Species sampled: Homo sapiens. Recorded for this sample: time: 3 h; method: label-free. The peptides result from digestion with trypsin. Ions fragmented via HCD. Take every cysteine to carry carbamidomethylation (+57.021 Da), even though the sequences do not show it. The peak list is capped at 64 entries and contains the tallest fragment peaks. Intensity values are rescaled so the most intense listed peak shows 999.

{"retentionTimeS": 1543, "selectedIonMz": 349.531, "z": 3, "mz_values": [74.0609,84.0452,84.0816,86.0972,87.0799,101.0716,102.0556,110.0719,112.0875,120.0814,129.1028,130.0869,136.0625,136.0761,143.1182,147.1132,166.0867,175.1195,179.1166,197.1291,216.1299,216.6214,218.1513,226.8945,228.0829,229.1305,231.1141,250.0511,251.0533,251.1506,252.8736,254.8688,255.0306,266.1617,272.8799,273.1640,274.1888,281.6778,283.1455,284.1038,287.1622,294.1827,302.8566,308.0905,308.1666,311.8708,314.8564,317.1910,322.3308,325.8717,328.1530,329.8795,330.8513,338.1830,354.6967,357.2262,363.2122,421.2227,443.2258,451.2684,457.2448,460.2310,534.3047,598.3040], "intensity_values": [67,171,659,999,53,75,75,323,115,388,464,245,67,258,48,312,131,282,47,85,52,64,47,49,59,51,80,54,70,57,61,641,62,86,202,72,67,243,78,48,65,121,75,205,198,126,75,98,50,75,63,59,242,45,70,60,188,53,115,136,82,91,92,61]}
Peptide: HKPNIYFK
Estimated probability: 0.95
Competing matches: none found
Theoretical neutral mass: 1045.5709 Da
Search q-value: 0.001
Protein: Developmentally-regulated GTP-binding protein 2 (DRG2, P55039)
Residues: 173-180
Species: Homo sapiens
Observed mass: 1045.571 Da
Residues whose order the peaks leave open: H1-K2, N4-I5
Assigned peaks:
74.0609,y1 2+
84.0816,immonium K-NH3
86.0972,immonium L/I
110.0719,immonium H
120.0814,immonium F
129.1028,y1-H2O
130.0869,y1-NH3
136.0761,immonium Y
147.1132,y1
266.1617,b2
287.1622,b5-NH3 2+
294.1827,y2
363.2122,b3
457.2448,y3
460.2310,b4-NH3